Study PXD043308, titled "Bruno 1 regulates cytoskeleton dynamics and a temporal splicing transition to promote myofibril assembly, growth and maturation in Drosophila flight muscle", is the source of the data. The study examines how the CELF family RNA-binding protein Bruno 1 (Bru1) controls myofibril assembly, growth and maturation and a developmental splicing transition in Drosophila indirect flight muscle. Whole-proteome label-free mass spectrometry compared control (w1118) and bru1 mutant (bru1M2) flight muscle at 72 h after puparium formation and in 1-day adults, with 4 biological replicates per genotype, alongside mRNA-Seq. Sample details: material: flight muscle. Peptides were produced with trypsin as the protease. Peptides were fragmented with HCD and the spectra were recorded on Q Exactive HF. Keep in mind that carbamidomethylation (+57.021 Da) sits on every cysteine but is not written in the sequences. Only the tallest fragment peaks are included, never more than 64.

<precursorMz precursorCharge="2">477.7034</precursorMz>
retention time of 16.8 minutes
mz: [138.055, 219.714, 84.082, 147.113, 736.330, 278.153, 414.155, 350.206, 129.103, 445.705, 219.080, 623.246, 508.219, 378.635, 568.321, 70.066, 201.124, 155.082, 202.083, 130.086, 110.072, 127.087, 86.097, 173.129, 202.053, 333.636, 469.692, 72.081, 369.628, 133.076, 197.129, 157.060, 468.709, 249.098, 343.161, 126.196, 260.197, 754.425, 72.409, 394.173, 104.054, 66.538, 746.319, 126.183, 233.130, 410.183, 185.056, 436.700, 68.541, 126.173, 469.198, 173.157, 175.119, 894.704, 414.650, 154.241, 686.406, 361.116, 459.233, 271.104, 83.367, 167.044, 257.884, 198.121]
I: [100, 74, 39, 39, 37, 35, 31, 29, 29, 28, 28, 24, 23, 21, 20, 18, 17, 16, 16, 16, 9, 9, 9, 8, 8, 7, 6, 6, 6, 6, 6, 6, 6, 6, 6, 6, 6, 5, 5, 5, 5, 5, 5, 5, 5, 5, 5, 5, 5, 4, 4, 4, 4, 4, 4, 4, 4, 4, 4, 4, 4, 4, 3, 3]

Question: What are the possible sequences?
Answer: AM[Oxidation]IDNCSK
Certainty: 0.99

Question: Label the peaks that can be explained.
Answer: 84.082 imm(K-NH3) | 86.097 imm(L/I) | 104.054 imm(M) | 129.103 y1-H2O | 130.086 y1-NH3 | 147.113 y1 | 155.082 b2-CH4SO | 219.080 b2 | 343.161 int. IDN | 394.173 y3 | 445.705 prec-CH4SO^2 | 508.219 y4 | 623.246 y5 | 736.330 y6

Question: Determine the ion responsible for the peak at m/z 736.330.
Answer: At m/z 736.330 the ion is y6, which denotes the last 6 residues (IDNCSK), charge 1+.

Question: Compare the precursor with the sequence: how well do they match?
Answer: The calculated m/z is 477.7046, so the error is -2.5 ppm.